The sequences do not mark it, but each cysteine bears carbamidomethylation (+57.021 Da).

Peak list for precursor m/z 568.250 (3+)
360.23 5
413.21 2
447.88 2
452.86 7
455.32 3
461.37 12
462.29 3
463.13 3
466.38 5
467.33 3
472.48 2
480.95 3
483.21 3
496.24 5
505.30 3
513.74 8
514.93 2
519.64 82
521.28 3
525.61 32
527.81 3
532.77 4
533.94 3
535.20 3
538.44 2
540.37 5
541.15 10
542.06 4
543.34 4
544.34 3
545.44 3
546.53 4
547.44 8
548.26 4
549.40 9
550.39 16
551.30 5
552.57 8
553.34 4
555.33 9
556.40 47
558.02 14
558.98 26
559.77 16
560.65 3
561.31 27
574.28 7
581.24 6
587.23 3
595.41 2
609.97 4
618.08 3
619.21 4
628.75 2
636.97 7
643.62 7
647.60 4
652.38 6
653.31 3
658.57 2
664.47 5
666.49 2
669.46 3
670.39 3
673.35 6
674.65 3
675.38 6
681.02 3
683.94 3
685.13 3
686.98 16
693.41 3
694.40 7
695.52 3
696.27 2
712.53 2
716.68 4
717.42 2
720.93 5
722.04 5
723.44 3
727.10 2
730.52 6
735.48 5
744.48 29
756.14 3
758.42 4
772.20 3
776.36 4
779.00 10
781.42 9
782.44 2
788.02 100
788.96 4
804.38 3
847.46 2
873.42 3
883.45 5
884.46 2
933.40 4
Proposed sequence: GASDSM(ox)HGYSLDFATK [99%]
Mods: oxidation on M6
Elemental formula: C72H107N19O27S
Monoisotopic mass: 1701.7305 Da
Matched intensity: 28%
Backbone bonds with an ion: 7 of 15
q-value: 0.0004
Order not fixed by the main ion series: S5-Y9, D12-K16
Identified fragments: 525.61 y14 3+; 549.40 y15 3+; 581.24 y5; 686.98 y12 2+; 694.40 y6; 695.52 y6 13C; 744.48 y13 2+; 779.00 b15 2+ or y14-H2O 2+; 781.42 y7; 782.44 y7 13C; 788.02 y14 2+

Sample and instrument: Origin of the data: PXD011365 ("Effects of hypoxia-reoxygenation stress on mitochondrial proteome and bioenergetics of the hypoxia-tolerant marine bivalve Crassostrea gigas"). Source species: Magallana gigas. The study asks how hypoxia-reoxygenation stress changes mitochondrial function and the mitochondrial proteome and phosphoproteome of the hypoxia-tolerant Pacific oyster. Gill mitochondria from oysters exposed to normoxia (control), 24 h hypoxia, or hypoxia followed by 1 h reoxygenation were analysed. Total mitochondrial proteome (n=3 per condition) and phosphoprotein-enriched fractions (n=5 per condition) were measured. Experimental condition: material: gill mitochondria; extract: phosphoprotein-enriched mitochondrial proteins. Peptides were produced with trypsin as the protease. Low-resolution MS/MS; allow 0.5 m/z on fragment masses.